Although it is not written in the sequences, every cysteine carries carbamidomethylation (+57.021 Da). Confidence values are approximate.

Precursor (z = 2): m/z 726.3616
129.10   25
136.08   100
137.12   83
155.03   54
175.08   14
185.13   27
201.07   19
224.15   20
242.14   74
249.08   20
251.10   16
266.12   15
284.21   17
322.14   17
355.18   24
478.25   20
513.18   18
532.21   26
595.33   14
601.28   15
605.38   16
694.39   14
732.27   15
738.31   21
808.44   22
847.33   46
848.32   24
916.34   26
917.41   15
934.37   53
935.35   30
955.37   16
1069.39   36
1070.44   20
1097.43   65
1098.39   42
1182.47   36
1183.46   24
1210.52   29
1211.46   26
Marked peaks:
mz,ion
136.08,Y immonium
155.03,y1
224.15,y2-H2O
242.14,y2
355.18,y3
532.21,b4
601.28,b5-H2O
605.38,y5
732.27,b6
847.33,b7
848.32,b7+i
916.34,b8-H2O
917.41,b8-H2O+i
934.37,b8
935.35,b8+i
1097.43,b9
1098.39,b9+i
1210.52,b10
1211.46,b10+i
Peptide matches:
1. SR(+10)YDSIDSYLSK(+8), 99%
PTMs: a heavy SILAC label on R2 and a heavy SILAC label on K12 | Calculated monoisotopic mass: 1450.7059 Da | Precursor mass error: +1.9 ppm | Bond coverage: 7 of 11 | Protein match: Glutamate--cysteine ligase catalytic subunit (GCLC, P48506) | Protein positions: 327-338 | Organism: Homo sapiens | Order taken from the database: S1-D4, S5-I6

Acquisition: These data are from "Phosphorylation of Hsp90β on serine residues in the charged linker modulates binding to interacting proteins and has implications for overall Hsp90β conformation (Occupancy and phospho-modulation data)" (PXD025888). Sample: Homo sapiens. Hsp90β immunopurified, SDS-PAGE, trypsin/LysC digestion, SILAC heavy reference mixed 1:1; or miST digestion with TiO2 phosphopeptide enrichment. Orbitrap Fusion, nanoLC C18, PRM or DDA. Which instrument? Orbitrap Fusion. Fragment m/z values are accurate only to about 0.5.